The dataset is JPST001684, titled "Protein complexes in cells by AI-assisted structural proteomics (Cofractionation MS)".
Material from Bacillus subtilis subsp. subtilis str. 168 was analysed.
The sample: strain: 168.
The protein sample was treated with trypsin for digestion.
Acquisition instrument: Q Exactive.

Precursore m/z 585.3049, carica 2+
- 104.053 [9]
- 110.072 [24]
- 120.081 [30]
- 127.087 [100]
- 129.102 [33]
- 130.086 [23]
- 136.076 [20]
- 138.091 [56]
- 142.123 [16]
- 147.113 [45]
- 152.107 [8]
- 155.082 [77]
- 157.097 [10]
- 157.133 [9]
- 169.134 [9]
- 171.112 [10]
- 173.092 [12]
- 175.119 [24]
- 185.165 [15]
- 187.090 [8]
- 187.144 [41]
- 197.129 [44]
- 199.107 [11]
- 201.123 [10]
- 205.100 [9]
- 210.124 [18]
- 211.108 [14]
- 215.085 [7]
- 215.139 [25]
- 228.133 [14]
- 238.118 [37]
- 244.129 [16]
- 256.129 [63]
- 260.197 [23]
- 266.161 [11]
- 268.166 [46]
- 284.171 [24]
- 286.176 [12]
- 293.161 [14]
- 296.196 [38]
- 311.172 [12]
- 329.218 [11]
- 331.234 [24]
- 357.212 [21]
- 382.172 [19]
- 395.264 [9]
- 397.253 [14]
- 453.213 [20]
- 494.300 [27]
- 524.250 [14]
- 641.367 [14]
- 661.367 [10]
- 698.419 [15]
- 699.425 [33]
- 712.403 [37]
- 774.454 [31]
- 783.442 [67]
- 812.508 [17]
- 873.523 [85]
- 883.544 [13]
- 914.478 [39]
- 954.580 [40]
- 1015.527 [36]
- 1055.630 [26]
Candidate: GPTMAAFYALK
How sure: 99%
Alternative assignments: none found
PTMs: none
Elemental formula: C55H84N12O14S
Theoretical neutral mass: 1168.5951 Da
Precursor mass error: +0.2 ppm
Source protein: Putative dipeptidase YtjP (ytjP, O34944)
Residues: 119-129
Protein's organism: Bacillus subtilis
Stretches of unproven order: G1-P2
Fragment ions: 127.087 (a2) | 155.082 (b2) | 783.442 (y7) | 256.129 (b3) | 147.113 (y1) | 914.478 (y8) | 712.403 (y6) | 238.118 (b3-H2O) | 1015.527 (y9) | 129.102 (y1-H2O) | 120.081 (Imm-F) | 494.300 (y4) | 331.234 (y3) | 260.197 (y2) | 130.086 (y1-NH3) | 453.213 (internal-AAFY) | 136.076 (Imm-Y) | 641.367 (y5) | 228.133 (a3) | 199.107 (internal-PT) | 171.112 (internal-PT-CO) | 104.053 (Imm-M)